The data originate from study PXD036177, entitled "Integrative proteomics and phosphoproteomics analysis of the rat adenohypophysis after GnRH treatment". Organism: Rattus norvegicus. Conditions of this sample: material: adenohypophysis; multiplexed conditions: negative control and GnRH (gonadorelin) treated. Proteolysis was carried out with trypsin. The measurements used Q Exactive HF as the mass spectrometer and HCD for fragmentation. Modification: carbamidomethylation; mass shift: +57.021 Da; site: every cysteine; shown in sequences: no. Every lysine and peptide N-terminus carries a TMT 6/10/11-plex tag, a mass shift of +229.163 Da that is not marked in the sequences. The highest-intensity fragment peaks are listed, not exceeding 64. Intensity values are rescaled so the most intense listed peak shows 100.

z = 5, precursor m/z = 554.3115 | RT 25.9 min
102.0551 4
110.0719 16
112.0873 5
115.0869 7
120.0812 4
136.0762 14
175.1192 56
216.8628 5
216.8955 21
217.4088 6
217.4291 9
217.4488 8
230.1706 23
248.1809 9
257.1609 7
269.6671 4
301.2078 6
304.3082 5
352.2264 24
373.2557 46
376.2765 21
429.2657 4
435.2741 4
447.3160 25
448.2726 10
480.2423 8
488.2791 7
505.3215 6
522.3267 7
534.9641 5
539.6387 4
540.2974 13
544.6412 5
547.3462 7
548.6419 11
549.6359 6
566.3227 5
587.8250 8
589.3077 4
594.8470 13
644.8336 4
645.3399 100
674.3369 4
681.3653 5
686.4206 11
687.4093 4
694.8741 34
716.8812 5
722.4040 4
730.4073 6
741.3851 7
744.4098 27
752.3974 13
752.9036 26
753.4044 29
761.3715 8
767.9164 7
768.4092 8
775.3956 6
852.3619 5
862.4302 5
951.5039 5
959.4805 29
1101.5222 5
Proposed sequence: EETLEKPM[Oxidation]ADKDATEK
Confidence: highly likely
Mods: oxidation on M8 | Molecular formula: C108[13C]16H207N23[15N]4O40S | Precursor mass error: +2.8 ppm | Intensity explained: 12% | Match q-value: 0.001 | Source protein: MAP7 domain-containing protein 2 (Map7d2, D4A4L4) | Taxon: Rattus norvegicus
Assignments: 102.0551 (imm E) | 230.1706 (whole tag) | 376.2765 (y(1)) | 505.3215 (y(2)) | 589.3077 (b(3)) | 594.8470 (b(6)++) | 716.8812 (b(8)++) | 752.3974 (b(9)++) | 775.3956 (y(5)-NH3)
Likely interfering peptide: AFVRPSGTEDVVR [z=3] - 175.1192 (y(1)) | 373.2557 (y(3)) | 448.2726 (b(2)) | 547.3462 (b(3)) | 862.4302 (y(8)) | 959.4805 (y(9))